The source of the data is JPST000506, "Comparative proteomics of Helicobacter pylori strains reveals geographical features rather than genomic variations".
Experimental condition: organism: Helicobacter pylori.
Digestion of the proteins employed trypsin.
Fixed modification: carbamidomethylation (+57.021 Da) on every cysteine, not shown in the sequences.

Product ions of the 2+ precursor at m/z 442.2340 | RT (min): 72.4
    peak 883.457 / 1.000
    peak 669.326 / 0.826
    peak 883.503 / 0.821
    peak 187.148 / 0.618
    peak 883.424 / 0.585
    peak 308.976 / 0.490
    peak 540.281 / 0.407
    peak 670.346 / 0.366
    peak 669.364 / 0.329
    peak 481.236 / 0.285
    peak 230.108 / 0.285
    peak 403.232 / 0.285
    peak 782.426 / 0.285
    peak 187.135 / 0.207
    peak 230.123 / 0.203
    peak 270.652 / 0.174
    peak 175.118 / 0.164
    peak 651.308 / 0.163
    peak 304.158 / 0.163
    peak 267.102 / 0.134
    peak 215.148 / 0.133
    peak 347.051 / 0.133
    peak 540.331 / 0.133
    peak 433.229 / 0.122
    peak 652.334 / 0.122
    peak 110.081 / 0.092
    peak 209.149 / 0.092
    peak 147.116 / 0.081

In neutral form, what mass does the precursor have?
(m/z − 1.00728) × 2 = 882.453 Da.

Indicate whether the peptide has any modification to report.
Negative.

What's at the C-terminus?
That is arginine (R).

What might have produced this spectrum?
TLEHVER (very strong)

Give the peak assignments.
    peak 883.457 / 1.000 prec
    peak 669.326 / 0.826 y5
    peak 883.503 / 0.821 unassigned
    peak 187.148 / 0.618 a2
    peak 883.424 / 0.585 unassigned
    peak 308.976 / 0.490 unassigned
    peak 540.281 / 0.407 y4
    peak 670.346 / 0.366 unassigned
    peak 669.364 / 0.329 unassigned
    peak 481.236 / 0.285 b4
    peak 230.108 / 0.285 unassigned
    peak 403.232 / 0.285 y3
    peak 782.426 / 0.285 y6
    peak 187.135 / 0.207 unassigned
    peak 230.123 / 0.203 unassigned
    peak 270.652 / 0.174 y4^2
    peak 175.118 / 0.164 y1
    peak 651.308 / 0.163 y5-18
    peak 304.158 / 0.163 y2
    peak 267.102 / 0.134 unassigned
    peak 215.148 / 0.133 unassigned
    peak 347.051 / 0.133 unassigned
    peak 540.331 / 0.133 unassigned
    peak 433.229 / 0.122 prec-18^2
    peak 652.334 / 0.122 unassigned
    peak 110.081 / 0.092 unassigned
    peak 209.149 / 0.092 unassigned
    peak 147.116 / 0.081 unassigned

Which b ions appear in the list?
b4.

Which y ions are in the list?
y1, y2, y3, y4, y5 and y6.

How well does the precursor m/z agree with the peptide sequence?
The computed m/z is 442.2352; the error is therefore -2.8 ppm.